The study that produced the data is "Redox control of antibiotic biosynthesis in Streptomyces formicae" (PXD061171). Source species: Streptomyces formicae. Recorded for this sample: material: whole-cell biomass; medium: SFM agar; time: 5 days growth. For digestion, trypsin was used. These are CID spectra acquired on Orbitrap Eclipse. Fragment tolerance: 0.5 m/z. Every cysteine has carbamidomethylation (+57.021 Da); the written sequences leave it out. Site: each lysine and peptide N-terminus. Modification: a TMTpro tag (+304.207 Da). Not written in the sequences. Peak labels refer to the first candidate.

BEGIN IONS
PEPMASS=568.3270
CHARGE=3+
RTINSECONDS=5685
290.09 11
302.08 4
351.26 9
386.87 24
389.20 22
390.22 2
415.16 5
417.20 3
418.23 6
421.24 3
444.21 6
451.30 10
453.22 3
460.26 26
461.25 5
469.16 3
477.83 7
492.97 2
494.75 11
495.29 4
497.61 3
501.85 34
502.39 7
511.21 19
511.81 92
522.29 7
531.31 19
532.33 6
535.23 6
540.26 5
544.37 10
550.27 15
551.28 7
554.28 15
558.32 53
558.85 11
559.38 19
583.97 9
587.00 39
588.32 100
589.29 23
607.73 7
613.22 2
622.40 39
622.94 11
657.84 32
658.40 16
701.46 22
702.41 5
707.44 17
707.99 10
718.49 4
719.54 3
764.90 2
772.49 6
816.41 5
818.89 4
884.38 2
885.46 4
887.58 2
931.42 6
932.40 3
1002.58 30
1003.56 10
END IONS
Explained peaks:
ion	m/z
y_2	290.09
y_3	389.20
y_4	460.26
y_5	531.31
y_6	588.32
y_8	816.41
y_9	931.42
b_1	418.23
b_5	772.49
b_5²⁺	386.87
b_6	887.58
b_9²⁺	587.00
b_10²⁺	622.40
b_11²⁺	657.84
b_12²⁺	707.44
b_13²⁺	764.90
y_7²⁺ or b_4²⁺	351.26
y_10²⁺ or b_7²⁺	501.85
y_11²⁺ or b_8²⁺	558.32
b_4 or y_7	701.46
b_7 or y_10	1002.58
y_4 iso1	461.25
y_5 iso1	532.33
y_6 iso1	589.29
y_9 iso1	932.40
Peptide: IGLLADDIGAAVDR
ID confidence: 0.99
Modifications: only the fixed ones
Calculated mass: 1701.9586 Da
Mass error: +0.3 ppm
Explained intensity: 60%
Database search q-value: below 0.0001
Taxon: Streptomyces formicae